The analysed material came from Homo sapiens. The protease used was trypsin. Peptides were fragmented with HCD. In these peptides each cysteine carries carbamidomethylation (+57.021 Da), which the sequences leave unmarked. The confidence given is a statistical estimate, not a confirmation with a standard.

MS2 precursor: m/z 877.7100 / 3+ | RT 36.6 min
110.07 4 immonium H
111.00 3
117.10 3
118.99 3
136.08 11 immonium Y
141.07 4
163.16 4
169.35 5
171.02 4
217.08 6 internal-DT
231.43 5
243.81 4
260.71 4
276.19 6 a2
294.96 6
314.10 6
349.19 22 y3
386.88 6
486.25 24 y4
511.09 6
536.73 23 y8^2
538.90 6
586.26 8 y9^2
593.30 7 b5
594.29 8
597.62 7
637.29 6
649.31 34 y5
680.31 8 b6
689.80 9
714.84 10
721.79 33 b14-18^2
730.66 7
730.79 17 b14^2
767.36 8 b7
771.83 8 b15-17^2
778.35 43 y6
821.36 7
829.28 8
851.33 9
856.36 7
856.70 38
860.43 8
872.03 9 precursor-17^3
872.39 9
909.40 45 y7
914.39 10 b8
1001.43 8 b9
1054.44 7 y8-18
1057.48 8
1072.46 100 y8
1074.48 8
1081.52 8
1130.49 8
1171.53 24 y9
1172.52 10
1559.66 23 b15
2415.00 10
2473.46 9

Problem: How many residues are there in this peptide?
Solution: Number of residues: 23.

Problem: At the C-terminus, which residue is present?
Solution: R, arginine.

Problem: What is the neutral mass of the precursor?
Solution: 2630.108 Da, the result of (m/z minus 1.00728) times 3.

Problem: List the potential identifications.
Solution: {"RFGTMSSM[Oxidation]SGADDTVYMEYHSSR": "99%"}

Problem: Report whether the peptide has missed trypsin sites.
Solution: Number missed: 1, directly after R1.

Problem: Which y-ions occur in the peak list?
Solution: y3, y4, y5, y6, y7, y8 and y9.